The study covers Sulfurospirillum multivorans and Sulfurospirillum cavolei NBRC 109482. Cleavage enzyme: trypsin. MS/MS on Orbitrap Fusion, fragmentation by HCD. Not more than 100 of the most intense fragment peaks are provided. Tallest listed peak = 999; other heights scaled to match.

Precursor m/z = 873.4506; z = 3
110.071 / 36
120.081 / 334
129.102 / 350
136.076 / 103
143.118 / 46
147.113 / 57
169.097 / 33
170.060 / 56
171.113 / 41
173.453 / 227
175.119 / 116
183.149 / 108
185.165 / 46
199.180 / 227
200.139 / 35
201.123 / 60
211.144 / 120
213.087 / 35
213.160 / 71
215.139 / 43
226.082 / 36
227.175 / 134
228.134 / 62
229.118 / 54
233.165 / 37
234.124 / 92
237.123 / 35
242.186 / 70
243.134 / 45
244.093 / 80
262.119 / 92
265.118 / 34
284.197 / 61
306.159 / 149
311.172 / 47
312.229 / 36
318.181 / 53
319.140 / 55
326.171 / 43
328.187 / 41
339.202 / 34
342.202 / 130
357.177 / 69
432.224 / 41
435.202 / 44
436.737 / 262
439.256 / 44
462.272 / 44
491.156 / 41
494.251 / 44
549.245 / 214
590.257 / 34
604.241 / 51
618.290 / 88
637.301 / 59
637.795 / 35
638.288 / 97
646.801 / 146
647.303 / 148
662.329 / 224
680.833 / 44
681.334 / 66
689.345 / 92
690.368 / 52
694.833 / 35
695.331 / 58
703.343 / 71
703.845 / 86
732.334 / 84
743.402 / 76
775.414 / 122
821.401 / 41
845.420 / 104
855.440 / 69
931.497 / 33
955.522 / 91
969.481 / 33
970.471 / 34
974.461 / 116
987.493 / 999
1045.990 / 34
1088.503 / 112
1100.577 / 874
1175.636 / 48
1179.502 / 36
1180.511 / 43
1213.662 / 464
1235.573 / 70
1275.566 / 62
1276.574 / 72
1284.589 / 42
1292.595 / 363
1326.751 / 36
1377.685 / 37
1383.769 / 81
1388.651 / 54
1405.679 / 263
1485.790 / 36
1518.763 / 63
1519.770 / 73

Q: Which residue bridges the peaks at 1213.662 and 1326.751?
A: The spacing comes out at 113.089. That corresponds to leucine or isoleucine (L/I), residue mass 113.084.

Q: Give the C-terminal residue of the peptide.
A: Arginine, i.e. R.

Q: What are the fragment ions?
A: 120.081 = Imm-F; 143.118 = int. GI-CO; 171.113 = int. GI; 175.119 = y1; 183.149 = int. PL-CO; 199.180 = int. II-CO; 200.139 = int. NL-CO; 201.123 = int. ID-CO; 211.144 = int. PL; 213.087 = int. DP; 215.139 = int. LE-CO; 226.082 = int. EN-H2O; 227.175 = int. II; 228.134 = int. NL; 229.118 = int. ID; 234.124 = int. NF-CO; 242.186 = b2; 243.134 = int. LE; 244.093 = int. EN; 262.119 = int. NF; 284.197 = int. GII; 306.159 = y2; 318.181 = int. FGI; 319.140 = int. NFG; 326.171 = int. IDP; 342.202 = int. IID; 357.177 = int. ENL; 432.224 = int. NFGI; 435.202 = y3; 436.737 = y7(2+); 439.256 = int. IIDP; 491.156 = int. SC[+57.0215]EN; 494.251 = y8(2+); 549.245 = y4; 618.290 = b5; 637.795 = b11-H2O(2+); 638.288 = b11-NH3(2+); 646.801 = b11(2+); 647.303 = b11(2+) 13C; 662.329 = y5; 694.833 = b12-NH3(2+); 695.331 = b12-NH3(2+) 13C; 703.343 = b12(2+); 703.845 = b12(2+) 13C; 732.334 = b6; 775.414 = y6; 845.420 = b7; 855.440 = y7-NH3; 969.481 = y8-H2O; 970.471 = y8-NH3; 974.461 = b8; 987.493 = y8; 1088.503 = b9; 1100.577 = y9; 1213.662 = y10; 1235.573 = b10; 1275.566 = b11-NH3; 1276.574 = b11-NH3 13C; 1292.595 = b11; 1326.751 = y11; 1377.685 = a12; 1383.769 = y12; 1388.651 = b12-NH3; 1405.679 = b12; 1518.763 = b13; 1519.770 = b13 13C

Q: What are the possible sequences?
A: LKSC[+57.0215]ENLENFGIIIDPLLNEMR, probability 98%

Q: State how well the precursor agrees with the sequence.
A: Calc. m/z 873.4487, error +2.1 ppm.

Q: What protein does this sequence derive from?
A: Acetate kinase (ackA, A0AA86ALM5, Sulfurospirillum multivorans), residues 342 to 363.